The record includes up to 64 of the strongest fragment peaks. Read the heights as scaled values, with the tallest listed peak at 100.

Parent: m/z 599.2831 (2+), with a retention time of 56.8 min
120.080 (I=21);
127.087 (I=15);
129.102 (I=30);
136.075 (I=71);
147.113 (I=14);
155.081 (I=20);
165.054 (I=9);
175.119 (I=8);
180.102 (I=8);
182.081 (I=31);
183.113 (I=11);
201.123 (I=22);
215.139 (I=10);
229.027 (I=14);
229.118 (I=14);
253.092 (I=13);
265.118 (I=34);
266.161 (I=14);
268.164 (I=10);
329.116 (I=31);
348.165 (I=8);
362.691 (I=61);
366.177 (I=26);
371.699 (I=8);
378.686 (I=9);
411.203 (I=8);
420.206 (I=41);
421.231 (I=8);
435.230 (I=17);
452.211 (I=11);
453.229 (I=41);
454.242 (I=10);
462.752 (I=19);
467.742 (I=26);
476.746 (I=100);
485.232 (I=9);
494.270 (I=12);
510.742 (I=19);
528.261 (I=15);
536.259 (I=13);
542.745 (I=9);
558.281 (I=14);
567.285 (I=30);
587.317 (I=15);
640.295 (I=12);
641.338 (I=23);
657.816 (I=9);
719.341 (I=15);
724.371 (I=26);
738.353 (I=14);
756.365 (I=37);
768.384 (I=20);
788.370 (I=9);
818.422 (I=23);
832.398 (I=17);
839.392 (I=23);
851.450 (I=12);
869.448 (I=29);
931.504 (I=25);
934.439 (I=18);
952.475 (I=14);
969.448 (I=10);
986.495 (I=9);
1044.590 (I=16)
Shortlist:
* LDHKFDLM[Oxidation]Y: 99%
Modified residues: oxidation on M8 | Formula: C55H80N12O16S | Monoisotopic mass: 1196.5536 Da
Peak labels: {"Imm-F": 120.080, "Imm-Y": 136.075, "y1": 182.081, "a2": 201.123, "b2": 229.118, "y2-CH4SO": 265.118, "y2": 329.116, "b3-H2O": 348.165, "b3": 366.177, "b6++": 378.686, "b7++": 435.230, "y7-CH4SO++": 453.229, "y7++": 485.232, "b4": 494.270, "y8-CH4SO++": 510.742, "y8++": 542.745, "precursor-CH4SO++": 567.285, "y5-CH4SO": 640.295, "b5": 641.338, "b6-H2O": 738.353, "b6": 756.365, "y6": 832.398, "b7-H2O": 851.450, "b7": 869.448, "y7": 969.448}

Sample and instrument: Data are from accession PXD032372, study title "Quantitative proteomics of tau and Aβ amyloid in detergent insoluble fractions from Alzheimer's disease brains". The biological material was derived from Homo sapiens. Sample details: material: frontal cortex; clinical group: Alzheimer's disease. The digesting enzyme was trypsin. Instrument = Orbitrap Eclipse; fragmentation = HCD.